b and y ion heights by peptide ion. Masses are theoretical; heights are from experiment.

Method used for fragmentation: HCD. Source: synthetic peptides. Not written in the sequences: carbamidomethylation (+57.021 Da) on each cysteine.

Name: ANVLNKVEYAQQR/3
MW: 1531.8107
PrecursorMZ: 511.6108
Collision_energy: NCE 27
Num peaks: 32
175.119 5 y1
186.087 100 b2
216.122 1 y3 2+
251.640 4 y4 2+
285.156 25 b3
303.178 10 y2
320.692 1 b6 2+
333.172 8 y5 2+
397.693 1 y6 2+
398.240 3 b4
431.236 24 y3
434.748 2 b8 2+
447.227 1 y7 2+
502.273 34 y4
511.275 24 y8 2+
512.283 25 b5
516.280 2 b9 2+
568.296 57 y9 2+
615.828 3 b11 2+
624.838 88 y10 2+
640.378 2 b6
665.337 34 y5
674.373 64 y11 2+
679.857 3 b12 2+
731.394 9 y12 2+
739.446 3 b7
794.379 28 y6
868.489 4 b8
893.448 16 y7
1021.543 2 y8
1031.552 1 b9
1135.585 1 y9

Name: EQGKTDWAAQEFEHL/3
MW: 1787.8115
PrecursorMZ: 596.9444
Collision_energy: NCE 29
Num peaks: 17
132.102 6 y1
258.108 20 b2
269.161 90 y2
398.203 27 y3
401.690 14 y6 2+
437.209 13 y7 2+
458.712 14 b8 2+
545.272 53 y4
659.299 20 b6
674.314 100 y5
766.362 32 y13 2+
802.373 67 y6
845.379 10 b7
873.410 94 y7
916.416 15 b8
944.447 20 y8
987.453 13 b9

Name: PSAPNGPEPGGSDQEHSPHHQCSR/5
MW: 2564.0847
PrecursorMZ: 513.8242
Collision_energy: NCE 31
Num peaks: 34
175.119 1 y1
185.092 2 b2
256.129 7 b3
262.151 1 y2
344.153 9 y5 2+
353.182 3 b4
382.505 1 y9 3+
412.683 5 y6 2+
422.182 2 y3
461.209 8 y7 2+
467.225 5 b5
504.725 7 y8 2+
506.548 1 y12 3+
524.246 17 b6
535.559 2 y13 3+
550.240 5 y4
554.566 5 y14 3+
573.255 5 y9 2+
573.573 20 y15 3+
605.924 100 y16 3+
637.776 2 y10 2+
687.299 5 y5
701.805 4 y11 2+
715.311 1 b21 3+
750.342 4 b8
759.319 3 y12 2+
802.835 2 y13 2+
824.358 2 y6
831.345 5 y14 2+
859.856 17 y15 2+
908.382 1 y16 2+
921.411 5 y7
1008.433 1 b20 2+
1008.443 1 y8

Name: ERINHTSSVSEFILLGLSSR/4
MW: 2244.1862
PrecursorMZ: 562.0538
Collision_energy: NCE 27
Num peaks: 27
175.119 3 y1
262.151 4 y2
286.151 1 b2
316.690 6 y6 2+
349.183 12 y3
373.232 2 y7 2+
462.267 15 y4
500.920 3 b13 3+
512.762 3 b9 2+
513.278 1 b4
519.289 100 y5
538.614 2 b14 3+
556.278 4 b10 2+
620.799 51 b11 2+
632.373 35 y6
650.337 1 b5
694.334 100 b12 2+
745.457 17 y7
750.876 62 b13 2+
751.385 56 b6
807.418 24 b14 2+
858.541 1 y8
863.960 1 b15 2+
892.471 2 b16 2+
1024.517 2 b9
1240.592 1 b11
1387.660 2 b12

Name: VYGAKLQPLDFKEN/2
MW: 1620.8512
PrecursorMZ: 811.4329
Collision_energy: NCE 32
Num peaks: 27
133.061 7 y1
262.103 12 y2
263.139 33 b2
320.160 69 b3
390.198 54 y3
391.198 45 b4
519.293 19 b5
537.267 48 y4
543.303 5 b10 2+
616.338 13 y10 2+
616.837 3 b11 2+
632.377 54 b6
652.294 17 y5
680.367 14 y12 2+
680.885 5 b12 2+
745.406 30 b13 2+
760.435 85 b7
761.899 14 y13 2+
862.430 100 y7
970.572 21 b9
990.489 6 y8
1085.599 37 b10
1103.573 16 y9
1231.668 9 y10
1232.667 22 b11
1359.727 16 y12
1360.762 7 b12

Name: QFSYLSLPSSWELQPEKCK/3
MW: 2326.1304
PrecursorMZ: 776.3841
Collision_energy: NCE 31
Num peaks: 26
147.113 8 y1
276.134 14 b2
307.143 11 y2
331.171 3 y5 2+
363.166 6 b3
435.238 9 y3
451.742 1 y7 2+
516.263 2 y8 2+
564.281 2 y4
609.303 3 y9 2+
652.819 4 y10 2+
661.334 53 y5
696.335 4 y11 2+
744.861 100 y12 2+
789.392 7 y6
801.403 15 y13 2+
844.919 28 y14 2+
901.461 18 y15 2+
902.476 14 y7
982.993 5 y16 2+
1026.509 10 y17 2+
1031.519 10 y8
1217.598 6 y9
1304.630 4 y10
1391.662 4 y11
1488.715 20 y12

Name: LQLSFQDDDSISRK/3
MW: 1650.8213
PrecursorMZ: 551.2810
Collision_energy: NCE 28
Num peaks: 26
147.113 1 y1
242.150 40 b2
252.169 1 y4 2+
295.685 2 y5 2+
303.214 1 y2
353.198 2 y6 2+
355.234 4 b3
390.246 4 y3
410.712 2 y7 2+
442.266 1 b4
468.225 2 y8 2+
503.330 2 y4
532.254 7 y9 2+
590.362 7 y5
605.789 18 y10 2+
649.305 44 y11 2+
705.389 5 y6
705.847 100 y12 2+
717.393 1 b6
753.365 1 b13 2+
769.876 9 y13 2+
820.416 4 y7
935.443 7 y8
1063.501 3 y9
1210.570 1 y10
1297.602 1 y11

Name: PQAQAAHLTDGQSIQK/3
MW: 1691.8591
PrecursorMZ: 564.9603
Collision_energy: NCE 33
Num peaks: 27
147.113 57 y1
226.119 100 b2
275.171 33 y2
297.156 20 b3
352.677 99 b7 2+
388.255 9 y3
409.219 18 b8 2+
425.214 16 b4
459.743 21 b9 2+
475.287 15 y4
496.251 17 b5
517.257 16 b10 2+
563.796 16 y10 2+
567.289 40 b6
609.797 30 b12 2+
634.833 42 y12 2+
653.313 31 b13 2+
660.367 33 y6
698.863 15 y13 2+
704.347 27 b7
734.381 90 y14 2+
775.394 31 y7
798.410 39 y15 2+
876.442 72 y8
989.526 33 y9
1033.506 9 b10
1126.585 8 y10

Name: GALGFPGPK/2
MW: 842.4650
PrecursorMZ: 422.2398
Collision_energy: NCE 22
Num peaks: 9
129.066 15 b2
147.113 6 y1
242.150 13 b3
299.171 4 b4
358.211 79 y7 2+
398.240 15 y4
545.308 12 y5
602.330 100 y6
715.414 42 y7

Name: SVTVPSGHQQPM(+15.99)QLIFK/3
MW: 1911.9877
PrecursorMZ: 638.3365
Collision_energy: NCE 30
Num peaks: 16
147.113 21 y1
187.108 31 b2
204.136 4 y3 2+
288.155 30 b3
294.181 18 y2
387.224 6 b4
407.265 7 y3
559.783 3 b11 2+
643.340 15 y10 2+
671.850 5 y11 2+
715.366 10 y12 2+
763.893 100 y13 2+
765.389 13 b8
813.427 18 y14 2+
863.951 16 y15 2+
892.496 10 y7

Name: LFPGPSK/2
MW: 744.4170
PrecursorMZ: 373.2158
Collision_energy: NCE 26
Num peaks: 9
147.113 5 y1
234.145 1 y2
243.140 28 y5 2+
261.160 15 b2
316.674 1 y6 2+
331.198 10 y3
388.219 10 y4
485.272 100 y5
632.340 4 y6

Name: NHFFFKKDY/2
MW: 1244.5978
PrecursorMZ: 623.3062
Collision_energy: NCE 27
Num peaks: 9
182.081 86 y1
252.109 98 b2
399.178 46 b3
475.256 45 b7 2+
532.769 54 b8 2+
566.285 78 y8 2+
693.314 34 b5
847.435 56 y6
994.503 100 y7